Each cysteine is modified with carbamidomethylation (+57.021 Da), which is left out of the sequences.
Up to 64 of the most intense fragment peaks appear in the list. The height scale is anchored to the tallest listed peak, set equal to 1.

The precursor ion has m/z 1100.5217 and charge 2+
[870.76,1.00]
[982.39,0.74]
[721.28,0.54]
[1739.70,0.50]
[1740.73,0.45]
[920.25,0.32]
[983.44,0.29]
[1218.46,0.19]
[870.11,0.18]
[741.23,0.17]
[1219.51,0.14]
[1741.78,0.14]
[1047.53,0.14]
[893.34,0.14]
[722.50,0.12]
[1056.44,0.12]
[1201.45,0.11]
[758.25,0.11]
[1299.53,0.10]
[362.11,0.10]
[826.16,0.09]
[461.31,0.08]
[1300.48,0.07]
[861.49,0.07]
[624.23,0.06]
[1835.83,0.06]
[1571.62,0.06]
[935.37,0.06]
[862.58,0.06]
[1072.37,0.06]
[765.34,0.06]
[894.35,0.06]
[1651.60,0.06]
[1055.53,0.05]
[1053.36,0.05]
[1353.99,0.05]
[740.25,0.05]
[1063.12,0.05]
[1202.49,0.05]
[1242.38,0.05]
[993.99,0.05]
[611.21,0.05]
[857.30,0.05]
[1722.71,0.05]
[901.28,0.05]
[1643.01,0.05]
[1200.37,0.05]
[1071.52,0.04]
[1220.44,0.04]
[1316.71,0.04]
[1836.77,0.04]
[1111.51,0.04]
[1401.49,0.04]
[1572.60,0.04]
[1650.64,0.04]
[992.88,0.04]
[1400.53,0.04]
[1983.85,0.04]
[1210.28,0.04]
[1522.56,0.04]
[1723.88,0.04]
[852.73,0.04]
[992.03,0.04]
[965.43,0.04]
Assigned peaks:
982.39: y9
1111.51: y10 +E
1242.38: y11 +M
1299.53: y12 +G
1400.53: y13 +T
758.25: y14(2+) +N
1571.62: y15 +G
1739.70: y17 +PA
870.76: y17(2+)
920.25: y18(2+) +V
362.11: b3 +DVF
461.31: b4 +V
901.28: b9
1218.46: b12 +GME
1835.83: b18
1056.44: b20(2+) +FQ
965.43: y9-NH3
1722.71: y17-NH3
611.21: b6-H2O
1071.52: b11-H2O
1072.37: b11-NH3
1200.37: b12-H2O
1201.45: b12-NH3
983.44: y9 iso1
1202.49: b12-NH3 iso1
1219.51: b12 iso1
1300.48: y12 iso1
1401.49: y13 iso1
1572.60: y15 iso1
1723.88: y17-NH3 iso1
1740.73: y17 iso1
1836.77: b18 iso1
Hits:
  DVFVPAGNTGMEPGKTSFFQA - 99%
Formula: C99H146N24O31S
Intensity explained: 66%
Bond coverage: 11 of 20
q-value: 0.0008
Source protein: Large ribosomal subunit protein uL10 (rpp0, O74864)
Neutral mass: 2199.029 Da
Order not fixed by the main ion series: D1-F3, P5-A6, P13-F18, F19-Q20

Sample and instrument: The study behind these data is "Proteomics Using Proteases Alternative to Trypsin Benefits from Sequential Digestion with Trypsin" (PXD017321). The sample is from Schizosaccharomyces pombe OY26. Conditions of this sample: strain: oy26; material: whole cell lysate; extract: in-gel digest with AspN. Digestion protease: Asp-N. Acquisition details: instrument LTQ Orbitrap Elite, fragmentation CID. Expect fragment mass errors of up to 0.5 m/z.